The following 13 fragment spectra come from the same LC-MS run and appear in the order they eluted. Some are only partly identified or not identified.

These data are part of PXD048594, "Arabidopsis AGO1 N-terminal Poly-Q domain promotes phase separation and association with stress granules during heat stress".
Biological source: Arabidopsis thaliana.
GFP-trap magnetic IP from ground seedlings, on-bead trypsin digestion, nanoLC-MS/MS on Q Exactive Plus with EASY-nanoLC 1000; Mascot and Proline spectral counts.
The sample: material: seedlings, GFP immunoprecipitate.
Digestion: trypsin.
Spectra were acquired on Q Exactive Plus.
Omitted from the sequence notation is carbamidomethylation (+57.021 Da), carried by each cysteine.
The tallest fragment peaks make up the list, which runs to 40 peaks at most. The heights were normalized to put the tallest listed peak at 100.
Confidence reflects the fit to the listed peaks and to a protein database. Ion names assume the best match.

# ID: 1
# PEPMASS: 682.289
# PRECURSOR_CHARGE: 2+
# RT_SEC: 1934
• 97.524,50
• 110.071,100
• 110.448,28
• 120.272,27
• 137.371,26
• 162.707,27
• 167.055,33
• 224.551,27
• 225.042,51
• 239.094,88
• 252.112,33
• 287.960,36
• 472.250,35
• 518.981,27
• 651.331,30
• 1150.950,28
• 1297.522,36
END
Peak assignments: 110.071 [Imm-H], 252.112 [b3]
Sequence: GGHFDSGEELCR
Est. probability: 60%
Neutral mass: 1362.563 Da

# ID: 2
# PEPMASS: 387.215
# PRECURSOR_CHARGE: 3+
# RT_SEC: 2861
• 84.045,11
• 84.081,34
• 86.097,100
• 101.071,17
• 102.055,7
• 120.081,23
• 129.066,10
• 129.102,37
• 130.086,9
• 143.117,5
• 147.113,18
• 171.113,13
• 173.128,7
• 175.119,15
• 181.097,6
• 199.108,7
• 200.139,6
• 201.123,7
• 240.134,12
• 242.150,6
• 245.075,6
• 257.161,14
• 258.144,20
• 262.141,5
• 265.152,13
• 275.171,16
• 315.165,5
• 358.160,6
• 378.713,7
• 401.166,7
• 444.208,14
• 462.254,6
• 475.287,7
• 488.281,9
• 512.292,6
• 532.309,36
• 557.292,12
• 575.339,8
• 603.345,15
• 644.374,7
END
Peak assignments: 86.097 [Imm-L/I], 129.102 [y1-H2O], 532.309 [y5], 84.081 [Imm-K-NH3], 258.144 [y2-NH3], 147.113 [y1], 101.071 [Imm-Q], 275.171 [y2], 603.345 [y6], 257.161 [y2-H2O], 444.208 [b4], 557.292 [b5], 84.045 [Imm-E-H2O], 129.066 [int. AG], 130.086 [y1-NH3], 201.123 [int. SI], 475.287 [y4], 102.055 [Imm-E], 173.128 [int. SI-CO], 200.139 [b2], 358.160 [int. DEL], 245.075 [int. DE], 242.150 [int. IQ], 315.165 [b3]
Sequence: AKDELAGSIQK
Est. probability: 99%
PTMs: none
Theoretical neutral mass: 1158.6245 Da
Bonds covered: 8 of 10
Neutral mass: 1158.623 Da

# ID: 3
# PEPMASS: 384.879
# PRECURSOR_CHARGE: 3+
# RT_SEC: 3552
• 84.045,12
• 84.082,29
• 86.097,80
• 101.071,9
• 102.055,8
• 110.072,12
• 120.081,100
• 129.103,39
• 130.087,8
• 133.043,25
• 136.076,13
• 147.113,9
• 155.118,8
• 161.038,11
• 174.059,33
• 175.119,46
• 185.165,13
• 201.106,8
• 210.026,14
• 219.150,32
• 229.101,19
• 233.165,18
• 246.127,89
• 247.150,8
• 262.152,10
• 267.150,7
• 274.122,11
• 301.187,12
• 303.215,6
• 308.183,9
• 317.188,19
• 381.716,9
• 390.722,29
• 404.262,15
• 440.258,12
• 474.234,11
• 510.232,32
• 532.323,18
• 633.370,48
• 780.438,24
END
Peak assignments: 120.081 [Imm-F], 246.127 [a2], 86.097 [Imm-L/I], 633.370 [y5], 175.119 [y1], 390.722 [y6^2+], 84.082 [Imm-K-NH3], 133.043 [a1], 780.438 [y6], 317.188 [y5^2+], 532.323 [y4], 404.262 [y3], 84.045 [Imm-Q-NH3], 440.258 [y7^2+], 274.122 [b2], 381.716 [y6-H2O^2+], 308.183 [y5-H2O^2+], 101.071 [Imm-Q], 303.215 [y2]
Sequence: CIVFTQTKR
Est. probability: 99%
PTMs: only the fixed ones
Theoretical neutral mass: 1151.6121 Da
Bonds covered: 7 of 8
Neutral mass: 1151.615 Da

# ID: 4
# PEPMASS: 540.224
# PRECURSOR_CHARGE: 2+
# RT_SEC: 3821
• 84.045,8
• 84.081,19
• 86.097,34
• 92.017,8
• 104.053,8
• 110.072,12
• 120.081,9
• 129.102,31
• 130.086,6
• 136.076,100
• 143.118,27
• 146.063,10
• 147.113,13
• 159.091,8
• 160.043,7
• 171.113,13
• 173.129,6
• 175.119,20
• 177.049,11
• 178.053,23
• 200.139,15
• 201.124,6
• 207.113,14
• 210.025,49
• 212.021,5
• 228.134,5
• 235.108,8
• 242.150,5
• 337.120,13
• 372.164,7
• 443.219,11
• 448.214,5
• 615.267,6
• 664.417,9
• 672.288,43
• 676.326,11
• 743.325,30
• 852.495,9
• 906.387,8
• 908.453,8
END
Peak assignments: 136.076 [Imm-Y], 672.288 [y6], 743.325 [y7], 175.119 [y1], 207.113 [int. YA-CO], 337.120 [b2], 110.072 [Imm-H], 443.219 [y3], 146.063 [a1], 906.387 [y8], 104.053 [Imm-M], 235.108 [int. YA], 372.164 [y7^2+], 615.267 [y5]
Sequence: [Acetyl]-MYAGGDMHR
Est. probability: 99%
PTMs: acetylation on the N-terminus
Theoretical neutral mass: 1078.4324 Da
Bonds covered: 6 of 8
Neutral mass: 1078.433 Da

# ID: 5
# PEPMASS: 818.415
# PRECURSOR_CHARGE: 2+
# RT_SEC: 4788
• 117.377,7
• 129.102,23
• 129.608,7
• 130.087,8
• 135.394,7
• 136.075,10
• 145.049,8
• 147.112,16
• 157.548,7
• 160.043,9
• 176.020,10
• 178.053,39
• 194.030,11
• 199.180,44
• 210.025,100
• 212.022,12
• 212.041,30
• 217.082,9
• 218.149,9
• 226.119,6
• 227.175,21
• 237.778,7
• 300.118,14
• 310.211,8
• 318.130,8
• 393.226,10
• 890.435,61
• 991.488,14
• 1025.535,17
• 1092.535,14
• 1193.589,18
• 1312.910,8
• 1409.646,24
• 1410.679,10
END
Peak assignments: 890.435 [y8], 199.180 [a2], 1409.646 [y13], 129.102 [y1-H2O], 227.175 [b2], 1193.589 [y11], 147.112 [y1], 300.118 [int. SET-H2O], 991.488 [y9], 1092.535 [y10], 218.149 [y2], 318.130 [int. SET], 130.087 [y1-NH3]
Sequence: ILSETTTPNEFNAAK
Est. probability: 99%
PTMs: none
Theoretical neutral mass: 1634.8152 Da
Bonds covered: 7 of 14
Neutral mass: 1634.815 Da

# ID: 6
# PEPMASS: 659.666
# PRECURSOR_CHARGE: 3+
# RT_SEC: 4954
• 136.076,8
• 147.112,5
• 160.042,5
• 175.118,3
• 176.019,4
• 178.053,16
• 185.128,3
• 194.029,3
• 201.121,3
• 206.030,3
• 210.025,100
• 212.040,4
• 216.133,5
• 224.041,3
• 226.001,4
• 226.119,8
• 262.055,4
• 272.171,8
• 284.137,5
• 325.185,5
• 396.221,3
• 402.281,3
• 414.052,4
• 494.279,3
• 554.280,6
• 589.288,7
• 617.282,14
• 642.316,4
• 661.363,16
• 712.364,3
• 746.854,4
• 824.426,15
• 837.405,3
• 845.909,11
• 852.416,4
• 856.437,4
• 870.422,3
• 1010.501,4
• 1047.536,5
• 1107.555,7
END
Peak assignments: 661.363 [y6], 824.426 [y7], 845.909 [y16^2+], 136.076 [Imm-Y], 1107.555 [y9], 589.288 [y10-NH3^2+], 554.280 [y9^2+], 147.112 [y1], 746.854 [y14^2+], 1010.501 [y8], 852.416 [b10-H2O], 870.422 [b10], 402.281 [y3]
Sequence: ASKPTGPSGSPWYGSDRVK
Est. probability: 90%
PTMs: none
Theoretical neutral mass: 1975.9752 Da
Bonds covered: 8 of 18
Neutral mass: 1975.976 Da

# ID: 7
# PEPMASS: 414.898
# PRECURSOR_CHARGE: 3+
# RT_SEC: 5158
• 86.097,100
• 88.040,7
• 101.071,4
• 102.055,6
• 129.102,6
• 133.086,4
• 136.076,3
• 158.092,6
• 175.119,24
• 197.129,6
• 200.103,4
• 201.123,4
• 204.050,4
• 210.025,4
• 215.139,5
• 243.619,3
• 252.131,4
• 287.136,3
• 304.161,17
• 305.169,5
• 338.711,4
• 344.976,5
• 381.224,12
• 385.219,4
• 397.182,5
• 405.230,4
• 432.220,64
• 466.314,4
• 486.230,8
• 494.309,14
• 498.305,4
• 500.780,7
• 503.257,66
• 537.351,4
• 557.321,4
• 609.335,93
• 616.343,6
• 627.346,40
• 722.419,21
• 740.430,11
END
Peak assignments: 86.097 [Imm-L/I], 609.335 [b5-H2O], 503.257 [y4], 432.220 [y3], 627.346 [b5], 175.119 [y1], 722.419 [b6-H2O], 304.161 [y2], 494.309 [b4-H2O], 381.224 [b3-H2O], 740.430 [b6], 486.230 [y4-NH3], 88.040 [Imm-D], 500.780 [y8^2+], 616.343 [y5], 158.092 [y1-NH3], 102.055 [a1], 215.139 [a2], 305.169 [b5-H2O^2+], 101.071 [Imm-Q], 200.103 [int. AQ], 252.131 [y4^2+], 557.321 [y9^2+], 498.305 [int. IRLD], 385.219 [int. RLD], 287.136 [y2-NH3], 243.619 [y4-NH3^2+]
Sequence: EIRLDIAQER
Est. probability: 99%
PTMs: none
Theoretical neutral mass: 1241.6728 Da
Bonds covered: 7 of 9
Neutral mass: 1241.672 Da

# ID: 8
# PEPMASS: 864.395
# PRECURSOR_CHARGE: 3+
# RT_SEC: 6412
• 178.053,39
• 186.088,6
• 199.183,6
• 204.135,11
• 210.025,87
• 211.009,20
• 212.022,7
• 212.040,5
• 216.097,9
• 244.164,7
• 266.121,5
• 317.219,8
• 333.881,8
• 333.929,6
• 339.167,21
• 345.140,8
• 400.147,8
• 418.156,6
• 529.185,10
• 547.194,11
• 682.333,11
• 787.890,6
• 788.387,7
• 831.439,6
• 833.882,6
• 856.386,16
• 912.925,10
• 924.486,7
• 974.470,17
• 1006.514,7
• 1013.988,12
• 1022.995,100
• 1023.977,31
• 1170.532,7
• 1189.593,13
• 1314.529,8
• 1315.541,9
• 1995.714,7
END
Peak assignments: 1022.995 [y20^2+], 974.470 [y19^2+], 1189.593 [y11], 1013.988 [y20-H2O^2+], 204.135 [y2], 547.194 [b6], 529.185 [b6-H2O], 216.097 [int. TGG], 317.219 [y3], 345.140 [int. TGGE], 400.147 [b5-H2O], 788.387 [y16^2+ 13C], 787.890 [y16^2+], 418.156 [b5]
Sequence: SDTGGEPPEFGAAADGDADRNMILGK
Est. probability: 90%
PTMs: none
Theoretical neutral mass: 2590.1606 Da
Bonds covered: 7 of 25
Neutral mass: 2590.163 Da

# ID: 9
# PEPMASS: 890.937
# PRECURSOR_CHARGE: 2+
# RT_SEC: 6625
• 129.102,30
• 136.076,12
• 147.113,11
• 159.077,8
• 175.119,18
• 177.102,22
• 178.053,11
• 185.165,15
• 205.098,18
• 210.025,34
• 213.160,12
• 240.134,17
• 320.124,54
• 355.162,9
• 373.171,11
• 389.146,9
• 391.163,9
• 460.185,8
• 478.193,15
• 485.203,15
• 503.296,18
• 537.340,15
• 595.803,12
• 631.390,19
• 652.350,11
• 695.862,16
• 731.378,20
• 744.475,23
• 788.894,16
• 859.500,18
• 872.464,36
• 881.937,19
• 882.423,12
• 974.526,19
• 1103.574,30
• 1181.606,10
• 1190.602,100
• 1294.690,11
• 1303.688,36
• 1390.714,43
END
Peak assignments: 1190.602 [y10], 320.124 [b3], 1390.714 [y12], 1303.688 [y11], 1103.574 [y9], 744.475 [y6], 177.102 [a2], 731.378 [y13^2+], 881.937 [precursor-H2O^2+], 974.526 [y8], 631.390 [y5], 205.098 [b2], 503.296 [y4], 175.119 [y1], 859.500 [y7], 788.894 [y14^2+], 695.862 [y12^2+], 478.193 [b5], 595.803 [y10^2+], 882.423 [precursor-NH3^2+], 652.350 [y11^2+], 391.163 [b4], 460.185 [b5-H2O], 159.077 [int. AS]
Sequence: GFDASLSEDDIKNTLR
Est. probability: 99%
PTMs: none
Theoretical neutral mass: 1779.8639 Da
Bonds covered: 12 of 15
Neutral mass: 1779.859 Da

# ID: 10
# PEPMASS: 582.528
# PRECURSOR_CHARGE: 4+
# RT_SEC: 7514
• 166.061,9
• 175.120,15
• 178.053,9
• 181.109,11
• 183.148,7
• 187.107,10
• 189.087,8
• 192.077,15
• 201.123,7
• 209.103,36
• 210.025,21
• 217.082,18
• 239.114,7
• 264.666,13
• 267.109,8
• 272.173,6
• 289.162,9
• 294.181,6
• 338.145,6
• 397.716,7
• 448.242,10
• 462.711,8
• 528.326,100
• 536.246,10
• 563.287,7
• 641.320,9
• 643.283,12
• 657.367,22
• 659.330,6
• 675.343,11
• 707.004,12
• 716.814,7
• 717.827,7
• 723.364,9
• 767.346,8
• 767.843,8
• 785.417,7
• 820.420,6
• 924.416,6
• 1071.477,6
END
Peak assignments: 528.326 [y5], 209.103 [b2], 657.367 [y6], 175.120 [y1], 264.666 [y5^2+], 707.004 [y18^3+], 643.283 [b11-H2O^2+], 181.109 [a2], 448.242 [y8^2+], 536.246 [b9^2+], 267.109 [int. HE], 462.711 [b8^2+], 767.843 [b13^2+ 13C], 767.346 [b13^2+], 397.716 [y7^2+], 239.114 [int. TH], 563.287 [y10^2+], 716.814 [b12^2+], 924.416 [b8], 338.145 [b3], 1071.477 [b9]
Sequence: AHEARETEFMTETHEPGKAR
Est. probability: 99%
PTMs: none
Theoretical neutral mass: 2326.0760 Da
Bonds covered: 10 of 19
Neutral mass: 2326.083 Da

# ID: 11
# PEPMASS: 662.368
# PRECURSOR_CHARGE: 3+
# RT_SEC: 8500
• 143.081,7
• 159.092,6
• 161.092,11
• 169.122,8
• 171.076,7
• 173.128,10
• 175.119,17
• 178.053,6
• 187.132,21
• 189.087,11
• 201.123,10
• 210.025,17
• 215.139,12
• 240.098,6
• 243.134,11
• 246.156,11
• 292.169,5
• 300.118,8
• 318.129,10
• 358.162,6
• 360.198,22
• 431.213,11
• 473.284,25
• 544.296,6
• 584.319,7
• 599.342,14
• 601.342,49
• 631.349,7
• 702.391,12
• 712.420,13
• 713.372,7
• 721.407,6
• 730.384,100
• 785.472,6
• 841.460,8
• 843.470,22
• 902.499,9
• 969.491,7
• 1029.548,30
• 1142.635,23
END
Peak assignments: 730.384 [y6], 601.342 [y5], 1029.548 [b9], 473.284 [y4], 1142.635 [b10], 843.470 [y7], 360.198 [y3], 175.119 [y1], 215.139 [int. EL-CO], 243.134 [int. EL], 189.087 [b2], 431.213 [b4], 161.092 [a2], 246.156 [y2], 318.129 [b3], 300.118 [b3-H2O], 171.076 [b2-H2O], 584.319 [y5-NH3], 544.296 [b5], 358.162 [int. LED], 785.472 [b7], 721.407 [y12^2+]
Sequence: STELLKLEDLIEQLNAR
Est. probability: 99%
PTMs: none
Theoretical neutral mass: 1984.0841 Da
Bonds covered: 13 of 16
Neutral mass: 1984.082 Da

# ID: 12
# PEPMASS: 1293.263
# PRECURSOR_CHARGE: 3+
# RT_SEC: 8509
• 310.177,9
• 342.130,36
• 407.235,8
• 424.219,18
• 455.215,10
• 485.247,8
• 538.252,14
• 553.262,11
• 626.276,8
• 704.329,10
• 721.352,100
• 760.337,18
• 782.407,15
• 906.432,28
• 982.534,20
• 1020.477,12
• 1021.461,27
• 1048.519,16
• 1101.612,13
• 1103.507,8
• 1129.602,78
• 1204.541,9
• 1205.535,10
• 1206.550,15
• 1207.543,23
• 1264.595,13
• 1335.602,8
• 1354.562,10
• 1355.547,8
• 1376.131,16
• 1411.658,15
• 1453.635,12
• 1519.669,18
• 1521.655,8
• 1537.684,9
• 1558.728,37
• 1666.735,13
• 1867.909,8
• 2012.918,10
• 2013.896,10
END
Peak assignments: 721.352 [y6], 1558.728 [b13], 342.130 [int. PED], 906.432 [y8], 760.337 [y12-NH3^2+], 424.219 [y3], 1519.669 [y12-NH3], 1048.519 [b9], 1206.550 [y10], 1411.658 [b12], 1264.595 [b11], 1020.477 [y9], 553.262 [y4], 2012.918 [b17], 455.215 [int. PEDI], 704.329 [y6-NH3], 1537.684 [y25^2+], 310.177 [y2]
Sequence: DKVSLTCMITDFFPEDITVEW[Oxidation]QWNGQPAENYK
Est. probability: 75%
Other candidates: DKVSLTCMITDFFPEDITVEWQW[Oxidation]NGQPAENYK [5%]; DKVSLTCMITDFFP[Oxidation]EDITVEWQWNGQPAENYK [5%]
Too few site-determining ions to place the modification firmly.
Neutral mass: 3876.767 Da

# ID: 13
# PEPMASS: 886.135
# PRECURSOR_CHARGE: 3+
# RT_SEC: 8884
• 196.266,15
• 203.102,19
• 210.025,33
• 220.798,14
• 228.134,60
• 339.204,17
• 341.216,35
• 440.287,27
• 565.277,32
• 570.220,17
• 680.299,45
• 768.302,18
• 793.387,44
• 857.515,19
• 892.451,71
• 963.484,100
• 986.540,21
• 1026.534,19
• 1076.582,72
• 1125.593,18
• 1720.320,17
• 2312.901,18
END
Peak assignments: 963.484 [y8], 1076.582 [y9], 892.451 [y7], 228.134 [b2], 680.299 [y5], 793.387 [y6], 341.216 [b3], 565.277 [y4], 440.287 [b4], 1026.534 [b10], 1125.593 [b11]
Sequence: LNLVSNAQGEVVENLLAVLDNFER
Est. probability: 90%
PTMs: none
Theoretical neutral mass: 2655.3868 Da
Bonds covered: 11 of 23
Neutral mass: 2655.383 Da